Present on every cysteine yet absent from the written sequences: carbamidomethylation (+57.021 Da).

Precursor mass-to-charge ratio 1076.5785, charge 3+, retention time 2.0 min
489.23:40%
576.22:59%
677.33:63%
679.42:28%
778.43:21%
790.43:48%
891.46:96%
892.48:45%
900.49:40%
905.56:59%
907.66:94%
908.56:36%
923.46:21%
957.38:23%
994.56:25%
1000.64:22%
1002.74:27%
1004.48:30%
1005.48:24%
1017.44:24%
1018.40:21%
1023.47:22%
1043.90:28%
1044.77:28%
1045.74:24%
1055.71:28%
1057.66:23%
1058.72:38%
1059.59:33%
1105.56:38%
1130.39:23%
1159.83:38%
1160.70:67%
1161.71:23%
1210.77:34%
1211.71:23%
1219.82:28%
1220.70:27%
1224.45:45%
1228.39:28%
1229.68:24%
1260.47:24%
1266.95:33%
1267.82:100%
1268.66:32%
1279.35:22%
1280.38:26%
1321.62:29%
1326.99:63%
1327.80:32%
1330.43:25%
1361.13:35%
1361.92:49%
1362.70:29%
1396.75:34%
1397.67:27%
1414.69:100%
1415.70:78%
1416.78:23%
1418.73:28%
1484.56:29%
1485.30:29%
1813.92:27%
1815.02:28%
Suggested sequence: LDVAGITGPVAAYSVPANIGE[Methyl]LTLTLTSEVNK (prob. 0.90)
Modified residues: methylation on E21; Chemical formula: C144H239N35O48; Calculated monoisotopic mass: 3226.7337 Da; Precursor error: -6.2 ppm; Intensity explained: 51%; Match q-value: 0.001; Measured neutral mass: 3226.714 Da; Order not fixed by the main ion series: L1-I6, T7-V10, A12-Y13, P16-I19, G20-L22, E29-V30, N31-K32
Fragment matches:
489.23,y(4)
576.22,y(5)
677.33,y(6)
790.43,y(7)
891.46,y(8)
892.48,y(8) iso1
905.56,b(19)^2
907.66,y(17)^2
923.46,b(10)
957.38,y(18)^2
994.56,b(11)
1000.64,y(19)^2
1004.48,y(9)
1105.56,y(10)
1210.77,b(25)-H2O^2
1219.82,b(25)^2
1326.99,b(27)^2
1330.43,y(26)^2
1361.13,b(28)-H2O^2
1396.75,b(15)-H2O
1397.67,b(15)-H2O iso1
1414.69,b(15)
1415.70,b(15) iso1
1418.73,y(13)
1484.56,b(30)^2
1813.92,y(17)
1815.02,y(17) iso1

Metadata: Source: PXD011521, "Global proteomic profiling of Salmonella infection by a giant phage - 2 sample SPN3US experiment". Cleavage enzyme: trypsin. The mass spectrometer was LTQ Orbitrap Velos. Low-resolution MS/MS; allow 0.5 m/z on fragment masses.